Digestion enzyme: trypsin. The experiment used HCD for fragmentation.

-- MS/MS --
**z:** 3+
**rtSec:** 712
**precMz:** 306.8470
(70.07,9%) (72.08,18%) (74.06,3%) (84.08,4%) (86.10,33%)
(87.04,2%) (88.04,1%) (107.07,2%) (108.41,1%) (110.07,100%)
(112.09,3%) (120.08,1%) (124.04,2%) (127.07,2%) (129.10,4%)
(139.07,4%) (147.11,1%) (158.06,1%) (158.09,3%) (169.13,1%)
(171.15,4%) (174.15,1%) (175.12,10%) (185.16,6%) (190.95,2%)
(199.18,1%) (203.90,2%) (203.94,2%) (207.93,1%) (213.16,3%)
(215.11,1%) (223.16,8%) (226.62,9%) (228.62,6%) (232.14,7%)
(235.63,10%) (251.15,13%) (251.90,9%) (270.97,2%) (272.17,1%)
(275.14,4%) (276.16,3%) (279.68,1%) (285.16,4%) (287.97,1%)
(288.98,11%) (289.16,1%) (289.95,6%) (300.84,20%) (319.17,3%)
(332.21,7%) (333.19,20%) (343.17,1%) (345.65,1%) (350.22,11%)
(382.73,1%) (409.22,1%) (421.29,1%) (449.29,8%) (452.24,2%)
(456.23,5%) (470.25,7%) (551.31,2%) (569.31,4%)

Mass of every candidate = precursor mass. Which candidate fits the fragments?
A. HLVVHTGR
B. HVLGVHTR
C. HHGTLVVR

HLVVHTGR, choice A.

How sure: 0.99
Peak labels: 72.08 [V immonium] | 74.06 [T immonium] | 86.10 [L/I immonium] | 110.07 [H immonium] | 112.09 [R-NH3 immonium] | 158.09 [y(1)-NH3] | 175.12 [y(1)] | 185.16 [internal LV-CO] | 213.16 [internal LV] | 215.11 [y(2)-NH3] | 223.16 [a(2)] | 226.62 [y(4)-H2O^2] | 232.14 [y(2)] | 235.63 [y(4)^2] | 251.15 [b(2)] | 276.16 [y(5)-H2O^2] | 285.16 [y(5)^2] | 300.84 [precursor-H2O^3] | 332.21 [b(3)-H2O] | 333.19 [y(3)] | 350.22 [b(3)] | 421.29 [a(4)] | 449.29 [b(4)] | 452.24 [y(4)-H2O] | 470.25 [y(4)] | 551.31 [y(5)-H2O] | 569.31 [y(5)]